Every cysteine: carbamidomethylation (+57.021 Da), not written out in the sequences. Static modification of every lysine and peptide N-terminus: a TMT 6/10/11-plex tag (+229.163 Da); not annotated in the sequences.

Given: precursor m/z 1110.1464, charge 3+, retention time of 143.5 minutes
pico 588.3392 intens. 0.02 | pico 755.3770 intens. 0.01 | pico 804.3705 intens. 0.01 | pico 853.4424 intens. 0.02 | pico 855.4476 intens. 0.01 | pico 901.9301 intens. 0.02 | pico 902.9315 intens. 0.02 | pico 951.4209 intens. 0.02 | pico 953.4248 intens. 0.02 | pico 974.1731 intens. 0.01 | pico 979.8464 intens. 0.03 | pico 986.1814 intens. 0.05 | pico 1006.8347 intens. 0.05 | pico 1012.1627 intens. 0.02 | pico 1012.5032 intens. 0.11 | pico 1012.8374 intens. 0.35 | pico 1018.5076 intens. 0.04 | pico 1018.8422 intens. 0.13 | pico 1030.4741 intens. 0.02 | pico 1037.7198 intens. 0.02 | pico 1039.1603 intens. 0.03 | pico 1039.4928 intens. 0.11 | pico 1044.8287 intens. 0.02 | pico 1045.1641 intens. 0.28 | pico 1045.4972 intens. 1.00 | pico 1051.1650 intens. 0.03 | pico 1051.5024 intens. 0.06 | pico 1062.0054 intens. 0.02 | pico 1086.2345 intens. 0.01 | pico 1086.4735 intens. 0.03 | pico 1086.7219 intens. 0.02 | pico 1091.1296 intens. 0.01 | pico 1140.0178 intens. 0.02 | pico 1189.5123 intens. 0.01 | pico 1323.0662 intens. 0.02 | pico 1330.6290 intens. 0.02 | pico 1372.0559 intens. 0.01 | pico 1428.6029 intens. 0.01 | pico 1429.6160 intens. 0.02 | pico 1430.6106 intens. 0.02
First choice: MNIPNFES(+79.97)ADT(+79.97)LKT(+79.97)DES(+79.97)FHVVR
Match confidence: 0.50
Other contenders: none
Measured neutral mass: 3327.417 Da
Marked peaks: 953.42 = y7+ | 588.34 = b3+ | 1428.60 = b10+ | 855.45 = y7-H3PO4+ | 901.93 = y12-H3PO4++ | 1330.63 = b10-H3PO4+ | 1429.62 = b19-H3PO4++

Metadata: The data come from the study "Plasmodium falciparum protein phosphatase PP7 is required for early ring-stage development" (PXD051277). The biological source of the sample is Plasmodium falciparum 3D7. Recorded for this sample: strain: 3D7 DiCre PP7-HA:loxP; material: schizonts (saponin-lysed parasite pellet); medium: RPMI 1640 with Albumax II in human erythrocytes; extract: SMOAC phosphopeptide enrichment, basic reversed-phase fractionation; tmt channels: vehicle (DMSO) vs rapamycin-induced PP7 disruption, 5 each; fraction: fraction 4. The digesting enzyme was trypsin. The spectra come from Orbitrap Eclipse, and fragmentation was by CID.